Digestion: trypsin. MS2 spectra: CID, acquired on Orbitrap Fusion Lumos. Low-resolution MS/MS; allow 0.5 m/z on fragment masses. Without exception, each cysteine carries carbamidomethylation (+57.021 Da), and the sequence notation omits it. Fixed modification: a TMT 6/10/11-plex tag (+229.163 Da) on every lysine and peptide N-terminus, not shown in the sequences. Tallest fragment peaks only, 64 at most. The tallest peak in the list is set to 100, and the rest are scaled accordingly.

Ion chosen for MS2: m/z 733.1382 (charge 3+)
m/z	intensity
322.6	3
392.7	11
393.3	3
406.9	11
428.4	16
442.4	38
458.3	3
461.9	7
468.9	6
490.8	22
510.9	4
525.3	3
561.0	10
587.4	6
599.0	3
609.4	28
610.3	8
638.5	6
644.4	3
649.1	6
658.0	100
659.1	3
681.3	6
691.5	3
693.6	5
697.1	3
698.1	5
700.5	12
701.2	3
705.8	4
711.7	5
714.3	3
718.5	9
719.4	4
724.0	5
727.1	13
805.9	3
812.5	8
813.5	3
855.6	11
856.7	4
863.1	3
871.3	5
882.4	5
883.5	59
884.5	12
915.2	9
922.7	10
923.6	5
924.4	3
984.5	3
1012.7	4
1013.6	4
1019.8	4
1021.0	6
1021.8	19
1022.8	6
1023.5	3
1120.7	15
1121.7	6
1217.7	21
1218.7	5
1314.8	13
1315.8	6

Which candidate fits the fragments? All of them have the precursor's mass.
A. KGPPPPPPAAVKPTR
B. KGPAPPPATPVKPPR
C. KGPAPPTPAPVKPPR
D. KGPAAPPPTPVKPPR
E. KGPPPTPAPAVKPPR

D = KGPAAPPPTPVKPPR.

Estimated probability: 99%
Fragment matches:
| m/z | ion |
|---|---|
| 658.0 | y10^2 |
| 883.5 | b5 |
| 442.4 | b5^2 |
| 609.4 | y9^2 |
| 490.8 | b6^2 |
| 1217.7 | y9 |
| 1120.7 | y8 |
| 1314.8 | y10 |
| 727.1 | precursor-H2O^3 |
| 884.5 | b5 isotope |
| 406.9 | b4^2 or y9^3 |
| 855.6 | a5 |
| 561.0 | y8^2 |
| 922.7 | y6 |
| 915.2 | b12^2 |
| 812.5 | b4 |
| 461.9 | y6^2 |
| 638.5 | b9^2 |
| 1121.7 | y8 isotope |
| 587.4 | b1 |
| 1315.8 | y10 isotope |
| 923.6 | y6 isotope |
| 693.6 | y11^2 |
| 1218.7 | y9 isotope |
| 805.9 | y14^2 |
| 1023.5 | y7 |
| 813.5 | b4 isotope |
| 644.4 | b2 |